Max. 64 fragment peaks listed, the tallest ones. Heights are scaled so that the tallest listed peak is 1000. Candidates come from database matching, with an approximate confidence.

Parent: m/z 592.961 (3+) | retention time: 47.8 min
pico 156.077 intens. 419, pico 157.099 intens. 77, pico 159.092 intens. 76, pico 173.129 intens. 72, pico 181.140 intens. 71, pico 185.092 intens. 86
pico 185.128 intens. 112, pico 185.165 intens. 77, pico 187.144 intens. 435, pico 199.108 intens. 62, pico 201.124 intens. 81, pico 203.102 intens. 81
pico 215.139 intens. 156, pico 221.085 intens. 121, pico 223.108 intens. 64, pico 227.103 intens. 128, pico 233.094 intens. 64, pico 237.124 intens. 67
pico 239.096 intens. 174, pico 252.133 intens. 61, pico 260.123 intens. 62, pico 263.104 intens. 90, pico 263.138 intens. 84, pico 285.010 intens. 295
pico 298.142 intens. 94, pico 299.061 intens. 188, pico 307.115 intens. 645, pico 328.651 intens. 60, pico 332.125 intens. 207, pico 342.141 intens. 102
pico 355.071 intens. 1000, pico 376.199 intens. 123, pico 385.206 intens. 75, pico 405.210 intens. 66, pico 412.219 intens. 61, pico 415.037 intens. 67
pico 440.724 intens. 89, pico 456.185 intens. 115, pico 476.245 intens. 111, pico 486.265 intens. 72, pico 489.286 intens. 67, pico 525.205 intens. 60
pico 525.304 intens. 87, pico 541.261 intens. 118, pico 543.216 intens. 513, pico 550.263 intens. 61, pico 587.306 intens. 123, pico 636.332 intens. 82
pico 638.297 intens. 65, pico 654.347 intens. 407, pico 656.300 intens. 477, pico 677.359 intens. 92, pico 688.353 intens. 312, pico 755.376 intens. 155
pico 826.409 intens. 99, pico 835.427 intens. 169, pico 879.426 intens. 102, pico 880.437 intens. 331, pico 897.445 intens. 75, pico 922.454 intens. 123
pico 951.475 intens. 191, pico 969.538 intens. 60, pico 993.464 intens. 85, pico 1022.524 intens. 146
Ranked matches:
1. LPATAAEPEAAVISNGEH - 98%
Modifications: none; Molecular formula: C76H121N21O28; Monoisotopic mass: 1775.8690 Da; Intensity explained: 38%; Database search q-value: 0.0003; From protein: Hydroxymethylglutaryl-CoA synthase, cytoplasmic (HMGCS1, Q01581); Location: 503-520; Observed mass: 1775.861 Da; Order not fixed by the main ion series: L1-A6, P8-E9, G16-E17
What each peak is: 156.08 [y1], 263.10 [y5-H2O^2], 298.14 [internal-AEP], 328.65 [y6^2], 342.14 [y3], 412.22 [internal-PATAA], 456.19 [y4], 525.21 [y5-H2O], 525.30 [b6], 541.26 [internal-PATAAE], 543.22 [y5], 636.33 [b7-H2O], 638.30 [y6-H2O], 654.35 [b7], 656.30 [y6], 755.38 [y7], 826.41 [y8], 879.43 [y9-H2O], 880.44 [b9], 897.45 [y9], 951.48 [b10], 1022.52 [b11]

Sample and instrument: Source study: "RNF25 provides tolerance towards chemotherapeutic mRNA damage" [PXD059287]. Sample organism: Homo sapiens. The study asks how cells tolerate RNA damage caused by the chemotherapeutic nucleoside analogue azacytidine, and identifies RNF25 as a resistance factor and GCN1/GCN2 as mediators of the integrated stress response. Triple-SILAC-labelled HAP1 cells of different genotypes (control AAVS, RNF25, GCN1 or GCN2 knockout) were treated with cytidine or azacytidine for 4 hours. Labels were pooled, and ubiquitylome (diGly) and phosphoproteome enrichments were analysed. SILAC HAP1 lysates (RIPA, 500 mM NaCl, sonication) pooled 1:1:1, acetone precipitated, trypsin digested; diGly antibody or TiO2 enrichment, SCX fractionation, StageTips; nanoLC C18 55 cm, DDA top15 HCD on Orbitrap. Sample conditions: strain: HAP1; material: cells; dose: 5 µM; time: 4 hours; extract: diGly (ubiquitin remnant) peptide enrichment. Digestion: trypsin. Fragmentation was carried out by HCD, with Q Exactive Plus as the instrument.